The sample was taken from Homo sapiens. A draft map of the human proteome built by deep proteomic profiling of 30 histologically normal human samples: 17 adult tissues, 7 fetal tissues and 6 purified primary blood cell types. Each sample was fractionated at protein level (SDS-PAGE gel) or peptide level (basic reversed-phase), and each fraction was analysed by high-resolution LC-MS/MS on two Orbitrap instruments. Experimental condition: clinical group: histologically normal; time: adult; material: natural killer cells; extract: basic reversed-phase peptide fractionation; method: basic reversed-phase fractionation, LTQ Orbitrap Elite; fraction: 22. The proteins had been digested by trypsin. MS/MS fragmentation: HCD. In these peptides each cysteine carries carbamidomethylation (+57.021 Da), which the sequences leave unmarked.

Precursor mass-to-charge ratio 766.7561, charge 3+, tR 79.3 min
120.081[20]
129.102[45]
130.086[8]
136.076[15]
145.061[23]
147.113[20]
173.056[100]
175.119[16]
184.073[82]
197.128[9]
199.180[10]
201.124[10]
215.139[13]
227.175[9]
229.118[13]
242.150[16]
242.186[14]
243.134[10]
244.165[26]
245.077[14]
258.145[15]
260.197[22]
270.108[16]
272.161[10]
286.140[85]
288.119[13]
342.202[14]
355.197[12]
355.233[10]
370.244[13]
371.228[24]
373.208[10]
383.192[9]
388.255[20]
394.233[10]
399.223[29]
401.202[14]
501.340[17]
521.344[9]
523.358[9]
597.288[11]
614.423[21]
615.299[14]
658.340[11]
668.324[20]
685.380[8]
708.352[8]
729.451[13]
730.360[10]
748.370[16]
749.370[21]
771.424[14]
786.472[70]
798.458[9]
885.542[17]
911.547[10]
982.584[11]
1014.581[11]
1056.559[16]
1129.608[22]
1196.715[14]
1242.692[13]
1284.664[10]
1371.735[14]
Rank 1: (+43.01)-EILDTALKEIDEVGDLLQLK
Confidence in the match: 0.99
Mass error: +4.3 ppm | Cleavages seen: 16 of 19 | Source protein: Serine palmitoyltransferase 2 (SPTLC2, O15270) | Order not shown by the fragments: D4-T5, A6-K8
Peaks accounted for:
120.081[20] (?)
129.102[45] (y1-H2O)
130.086[8] (y1-NH3)
136.076[15] (?)
145.061[23] (a1)
147.113[20] (y1)
173.056[100] (b1)
175.119[16] (?)
184.073[82] (?)
197.128[9] (?)
199.180[10] (int. IL-CO)
201.124[10] (int. LD-CO)
215.139[13] (int. EI-CO)
227.175[9] (int. IL)
229.118[13] (int. LD)
242.150[16] (int. LQ)
242.186[14] (y2-H2O)
243.134[10] (int. EI)
244.165[26] (?)
245.077[14] (int. DE)
258.145[15] (a2)
260.197[22] (y2)
270.108[16] (int. DTA-H2O)
272.161[10] (?)
286.140[85] (b2)
288.119[13] (int. DTA)
342.202[14] (int. ILD)
355.197[12] (?)
355.233[10] (int. LLQ)
370.244[13] (y3-H2O)
371.228[24] (a3)
373.208[10] (?)
383.192[9] (?)
388.255[20] (y3)
394.233[10] (?)
399.223[29] (b3)
401.202[14] (int. LDTA)
501.340[17] (y4)
521.344[9] (?)
523.358[9] (?)
597.288[11] (b5-H2O)
614.423[21] (y5)
615.299[14] (b5)
658.340[11] (?)
668.324[20] (b6-H2O)
685.380[8] (?)
708.352[8] (?)
729.451[13] (y6)
730.360[10] (?)
748.370[16] (?)
749.370[21] (?)
771.424[14] (?)
786.472[70] (y7)
798.458[9] (?)
885.542[17] (y8)
911.547[10] (?)
982.584[11] (?)
1014.581[11] (y9)
1056.559[16] (b9)
1129.608[22] (y10)
1196.715[14] (?)
1242.692[13] (y11)
1284.664[10] (b11)
1371.735[14] (y12)